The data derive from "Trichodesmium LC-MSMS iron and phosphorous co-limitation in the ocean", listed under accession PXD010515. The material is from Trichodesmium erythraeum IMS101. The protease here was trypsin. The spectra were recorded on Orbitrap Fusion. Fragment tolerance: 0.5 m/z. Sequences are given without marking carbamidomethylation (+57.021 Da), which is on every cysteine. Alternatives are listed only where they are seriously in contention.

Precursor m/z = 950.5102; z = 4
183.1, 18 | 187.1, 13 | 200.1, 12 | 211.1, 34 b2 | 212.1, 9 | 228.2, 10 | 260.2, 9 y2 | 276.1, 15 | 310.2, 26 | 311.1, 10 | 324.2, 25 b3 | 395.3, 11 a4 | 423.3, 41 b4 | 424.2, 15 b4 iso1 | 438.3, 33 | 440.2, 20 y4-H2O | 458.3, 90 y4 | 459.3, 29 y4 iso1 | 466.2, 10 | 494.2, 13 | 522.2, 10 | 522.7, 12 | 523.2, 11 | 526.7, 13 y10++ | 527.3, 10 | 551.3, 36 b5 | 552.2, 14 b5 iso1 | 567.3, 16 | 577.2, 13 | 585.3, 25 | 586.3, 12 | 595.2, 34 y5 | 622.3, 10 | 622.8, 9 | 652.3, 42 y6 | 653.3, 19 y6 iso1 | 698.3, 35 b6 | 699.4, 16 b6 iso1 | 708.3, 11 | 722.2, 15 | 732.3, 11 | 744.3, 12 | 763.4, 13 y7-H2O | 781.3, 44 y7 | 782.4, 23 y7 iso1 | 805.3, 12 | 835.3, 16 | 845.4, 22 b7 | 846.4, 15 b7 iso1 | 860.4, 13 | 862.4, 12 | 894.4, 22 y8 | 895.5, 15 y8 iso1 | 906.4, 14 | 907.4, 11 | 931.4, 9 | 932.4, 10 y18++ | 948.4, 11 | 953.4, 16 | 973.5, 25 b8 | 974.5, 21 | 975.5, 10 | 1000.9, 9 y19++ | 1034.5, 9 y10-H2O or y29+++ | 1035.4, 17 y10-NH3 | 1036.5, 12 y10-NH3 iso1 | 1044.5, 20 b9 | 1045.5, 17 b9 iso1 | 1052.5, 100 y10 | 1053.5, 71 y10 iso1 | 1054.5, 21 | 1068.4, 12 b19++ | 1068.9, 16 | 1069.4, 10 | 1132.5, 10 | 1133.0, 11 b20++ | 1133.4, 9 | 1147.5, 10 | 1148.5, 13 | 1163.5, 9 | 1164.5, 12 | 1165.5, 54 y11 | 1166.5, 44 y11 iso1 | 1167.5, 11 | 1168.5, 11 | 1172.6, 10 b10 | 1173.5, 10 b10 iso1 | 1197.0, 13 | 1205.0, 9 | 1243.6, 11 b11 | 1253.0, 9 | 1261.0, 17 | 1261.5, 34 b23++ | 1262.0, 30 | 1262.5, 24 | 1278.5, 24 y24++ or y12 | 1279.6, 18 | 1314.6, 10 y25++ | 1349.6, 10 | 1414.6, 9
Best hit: IPIVQFFQAQANESLLHAQQAGEILTGLEGHPTLK, 98%
PTMs: none | Monoisotopic mass: 3798.0105 Da | Precursor error: +0.3 ppm | Intensity explained: 60% | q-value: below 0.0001 | Organism: Trichodesmium erythraeum | Observed mass: 3798.012 Da | Order not shown by the fragments: I1-P2, N12-L16, A18-Q19, A21-E23, T26-G27, P32-T33, L34-K35